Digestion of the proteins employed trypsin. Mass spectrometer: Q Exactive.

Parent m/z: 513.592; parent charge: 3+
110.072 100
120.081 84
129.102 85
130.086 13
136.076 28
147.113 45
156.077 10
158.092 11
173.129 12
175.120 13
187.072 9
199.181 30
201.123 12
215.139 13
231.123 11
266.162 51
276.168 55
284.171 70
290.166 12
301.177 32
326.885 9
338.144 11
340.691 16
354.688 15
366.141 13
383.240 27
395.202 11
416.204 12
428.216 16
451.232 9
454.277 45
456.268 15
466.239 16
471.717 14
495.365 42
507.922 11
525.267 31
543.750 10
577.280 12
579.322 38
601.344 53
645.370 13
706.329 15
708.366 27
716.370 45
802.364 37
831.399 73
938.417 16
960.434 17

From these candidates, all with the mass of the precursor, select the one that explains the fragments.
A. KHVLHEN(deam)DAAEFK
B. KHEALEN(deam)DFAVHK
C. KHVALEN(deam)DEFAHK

B = KHEALEN(deam)DFAVHK. Matched b and y ion counts: 2 for A, 18 for B and 3 for C.

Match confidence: 0.99
Assignments: 110.072 (imm(H)), 120.081 (imm(F)), 129.102 (y1-H2O), 130.086 (y1-NH3), 147.113 (y1), 266.162 (b2), 284.171 (y2), 290.166 (b5++), 301.177 (y5++), 338.144 (internal-HEA), 354.688 (b6++), 383.240 (y3), 395.202 (b3), 416.204 (y7++), 451.232 (internal-HEAL), 454.277 (y4), 466.239 (b4), 471.717 (y8-H2O++), 507.922 (precursor-NH3+++), 579.322 (b5), 601.344 (y5), 708.366 (b6), 716.370 (y6), 831.399 (y7), 938.417 (b8), 960.434 (y8)